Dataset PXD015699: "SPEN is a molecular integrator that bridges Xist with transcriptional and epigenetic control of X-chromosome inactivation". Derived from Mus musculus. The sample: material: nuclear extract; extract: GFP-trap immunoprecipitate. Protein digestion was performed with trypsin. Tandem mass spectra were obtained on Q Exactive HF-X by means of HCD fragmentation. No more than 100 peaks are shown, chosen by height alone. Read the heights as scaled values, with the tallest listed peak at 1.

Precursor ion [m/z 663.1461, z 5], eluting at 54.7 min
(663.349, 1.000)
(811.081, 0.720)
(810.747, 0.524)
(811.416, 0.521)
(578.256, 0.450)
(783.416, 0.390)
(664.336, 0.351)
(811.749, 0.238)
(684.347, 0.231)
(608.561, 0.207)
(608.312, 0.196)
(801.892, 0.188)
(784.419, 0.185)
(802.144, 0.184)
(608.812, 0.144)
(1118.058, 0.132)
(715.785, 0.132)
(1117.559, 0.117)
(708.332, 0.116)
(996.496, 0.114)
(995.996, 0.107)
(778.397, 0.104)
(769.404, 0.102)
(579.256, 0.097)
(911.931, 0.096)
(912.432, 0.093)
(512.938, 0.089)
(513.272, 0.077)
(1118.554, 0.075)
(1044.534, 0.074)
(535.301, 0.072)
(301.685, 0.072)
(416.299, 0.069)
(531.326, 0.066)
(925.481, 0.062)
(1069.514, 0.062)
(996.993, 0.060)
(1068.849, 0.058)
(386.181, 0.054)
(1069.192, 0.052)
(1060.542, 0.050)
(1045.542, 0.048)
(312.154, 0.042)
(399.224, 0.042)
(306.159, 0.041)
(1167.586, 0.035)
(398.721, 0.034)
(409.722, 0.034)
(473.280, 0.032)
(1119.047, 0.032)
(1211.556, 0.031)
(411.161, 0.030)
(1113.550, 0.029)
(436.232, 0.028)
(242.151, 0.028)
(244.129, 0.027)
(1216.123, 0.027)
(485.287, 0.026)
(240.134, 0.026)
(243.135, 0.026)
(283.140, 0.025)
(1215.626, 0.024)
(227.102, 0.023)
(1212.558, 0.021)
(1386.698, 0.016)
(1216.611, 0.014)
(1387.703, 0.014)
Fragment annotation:
mz,ion
416.299,y3 +LKR
531.326,y4 +D
301.685,y5++ +A
409.722,y7++ +TD
1044.534,y9 +PE
995.996,y17++
1117.559,y19++ +DK
778.397,y20+++ +V
1215.626,y21++ +P
810.747,y21+++
386.181,b3 +TFH
684.347,b7
783.416,b8 +V
227.102,int PE
242.151,int AGL
243.135,int EL
244.129,int DK
312.154,int PVD
784.419,b8 iso1
811.081,y21+++ iso1
811.416,y21+++ iso2
811.749,y21+++ iso3
996.496,y17++ iso1
996.993,y17++ iso2
1045.542,y9 iso1
1118.058,y19++ iso1
1118.554,y19++ iso2
1119.047,y19++ iso3
1216.123,y21++ iso1
Putative IDs:
1) TFHGAGLVVPVDKNDVGYRELPETDADLKR (confidence 90%)
PTMs: none; Calculated monoisotopic mass: 3310.6946 Da; Precursor mass error: -0.1 ppm; Cleavages seen: 12 of 29; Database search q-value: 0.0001; Source protein: Histone PARylation factor 1 (Hpf1, Q8CFE2); Residues: 221-250; Protein's organism: Mus musculus; Neutral mass: 3310.694 Da; Order not shown by the fragments: T1-H3, G4-L7, D12-K13, N14-L21, P22-E23, T24-D25, L28-R30